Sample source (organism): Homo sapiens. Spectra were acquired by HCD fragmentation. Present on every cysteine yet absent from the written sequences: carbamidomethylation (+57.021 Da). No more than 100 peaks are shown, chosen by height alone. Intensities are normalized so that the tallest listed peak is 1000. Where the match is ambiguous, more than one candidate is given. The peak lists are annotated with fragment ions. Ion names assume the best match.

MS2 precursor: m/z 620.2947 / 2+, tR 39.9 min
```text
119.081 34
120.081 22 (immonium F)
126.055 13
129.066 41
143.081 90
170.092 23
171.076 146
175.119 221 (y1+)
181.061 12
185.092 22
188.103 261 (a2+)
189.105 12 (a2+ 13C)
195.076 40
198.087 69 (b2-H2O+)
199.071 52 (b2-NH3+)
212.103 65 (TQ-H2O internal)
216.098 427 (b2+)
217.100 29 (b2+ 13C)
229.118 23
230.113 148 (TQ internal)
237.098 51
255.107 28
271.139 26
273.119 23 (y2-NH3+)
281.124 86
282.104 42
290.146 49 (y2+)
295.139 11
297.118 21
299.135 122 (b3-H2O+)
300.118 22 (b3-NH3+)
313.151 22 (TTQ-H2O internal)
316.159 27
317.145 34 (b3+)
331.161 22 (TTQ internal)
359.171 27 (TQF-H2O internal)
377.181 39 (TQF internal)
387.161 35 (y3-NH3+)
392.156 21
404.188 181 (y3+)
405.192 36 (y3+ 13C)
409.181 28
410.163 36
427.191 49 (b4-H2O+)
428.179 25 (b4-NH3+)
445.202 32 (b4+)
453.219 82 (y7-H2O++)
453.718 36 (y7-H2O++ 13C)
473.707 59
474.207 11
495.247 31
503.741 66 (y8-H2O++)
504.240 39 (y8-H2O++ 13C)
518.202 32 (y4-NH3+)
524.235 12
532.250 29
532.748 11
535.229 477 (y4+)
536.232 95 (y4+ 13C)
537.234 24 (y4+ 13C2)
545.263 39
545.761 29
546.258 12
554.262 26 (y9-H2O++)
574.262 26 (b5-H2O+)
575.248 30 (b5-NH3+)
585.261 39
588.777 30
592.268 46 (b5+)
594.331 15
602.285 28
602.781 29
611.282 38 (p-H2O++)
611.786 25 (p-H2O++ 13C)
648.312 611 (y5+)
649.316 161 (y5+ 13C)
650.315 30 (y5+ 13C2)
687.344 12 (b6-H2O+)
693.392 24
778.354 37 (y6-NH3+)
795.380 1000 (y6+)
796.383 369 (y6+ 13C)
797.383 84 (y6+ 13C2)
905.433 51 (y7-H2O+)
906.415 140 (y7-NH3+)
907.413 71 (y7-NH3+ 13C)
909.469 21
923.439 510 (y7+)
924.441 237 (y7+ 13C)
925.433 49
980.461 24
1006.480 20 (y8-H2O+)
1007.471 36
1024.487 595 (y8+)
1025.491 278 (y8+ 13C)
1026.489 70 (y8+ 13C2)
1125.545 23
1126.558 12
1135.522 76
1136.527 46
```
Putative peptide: NTTQFLMNDR, secure, 99%
Mods: none; Backbone bonds with an ion: 8 of 9; From protein: Protein HEXIM2 (HEXIM2, Q96MH2); Residues: 142-151; Residues the ladder does not order: N1-T2